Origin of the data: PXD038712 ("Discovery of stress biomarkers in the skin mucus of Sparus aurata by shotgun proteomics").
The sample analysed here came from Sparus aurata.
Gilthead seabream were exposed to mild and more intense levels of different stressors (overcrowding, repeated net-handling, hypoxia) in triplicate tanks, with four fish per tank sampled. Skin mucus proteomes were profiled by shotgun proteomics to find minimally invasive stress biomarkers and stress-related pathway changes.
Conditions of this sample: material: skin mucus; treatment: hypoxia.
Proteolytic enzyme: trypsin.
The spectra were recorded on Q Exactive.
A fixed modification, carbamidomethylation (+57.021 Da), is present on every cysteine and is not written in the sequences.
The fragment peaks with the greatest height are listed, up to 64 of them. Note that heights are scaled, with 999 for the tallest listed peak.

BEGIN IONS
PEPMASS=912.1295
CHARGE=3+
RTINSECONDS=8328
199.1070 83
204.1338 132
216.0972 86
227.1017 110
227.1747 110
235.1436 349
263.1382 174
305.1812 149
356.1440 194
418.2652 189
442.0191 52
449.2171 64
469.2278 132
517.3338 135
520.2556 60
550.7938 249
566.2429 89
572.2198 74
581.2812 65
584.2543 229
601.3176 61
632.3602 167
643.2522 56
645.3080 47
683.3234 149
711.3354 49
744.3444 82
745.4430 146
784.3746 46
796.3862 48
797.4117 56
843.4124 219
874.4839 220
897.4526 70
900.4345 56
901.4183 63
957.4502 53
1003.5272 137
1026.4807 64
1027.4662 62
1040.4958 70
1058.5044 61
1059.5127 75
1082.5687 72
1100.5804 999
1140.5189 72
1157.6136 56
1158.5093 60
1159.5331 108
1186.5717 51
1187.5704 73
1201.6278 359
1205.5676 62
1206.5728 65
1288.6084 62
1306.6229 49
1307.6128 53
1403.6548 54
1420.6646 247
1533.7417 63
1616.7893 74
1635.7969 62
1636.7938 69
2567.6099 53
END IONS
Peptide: YVWASHVGGTFTNITPEEIDVLTGK (prob. 99%)
Precursor error: +0.6 ppm | Bond coverage: 21 of 24 | Protein match: Profilin (pfn2, A0A671Z4F9) | Protein positions: 29-53 | Observed mass: 2733.367 Da | Order not shown by the fragments: Y1-V2, S5-H6, G24-K25
Peak assignments: internal TP (199.1070), y(2) (204.1338), internal TN (216.0972), internal PE (227.1017), a(2) (235.1436), b(2) (263.1382), y(3) (305.1812), internal PEE (356.1440), y(4) (418.2652), b(3) (449.2171), internal PEEI (469.2278), y(5) (517.3338), b(4) (520.2556), y(10)(2+) (550.7938), internal PEEID (584.2543), y(11)(2+) (601.3176), y(6) (632.3602), internal PEEIDV (683.3234), b(6) (744.3444), y(7) (745.4430), b(7) (843.4124), y(8) (874.4839), b(8) (900.4345), b(9) (957.4502), y(9) (1003.5272), b(10)-H2O (1040.4958), b(10) (1058.5044), b(10)+i (1059.5127), y(10)-H2O (1082.5687), y(10) (1100.5804), b(11)-H2O (1187.5704), y(11) (1201.6278), b(11) (1205.5676), b(11)+i (1206.5728), b(12)-H2O (1288.6084), b(12) (1306.6229), b(13) (1420.6646), b(14) (1533.7417), b(15)-H2O (1616.7893)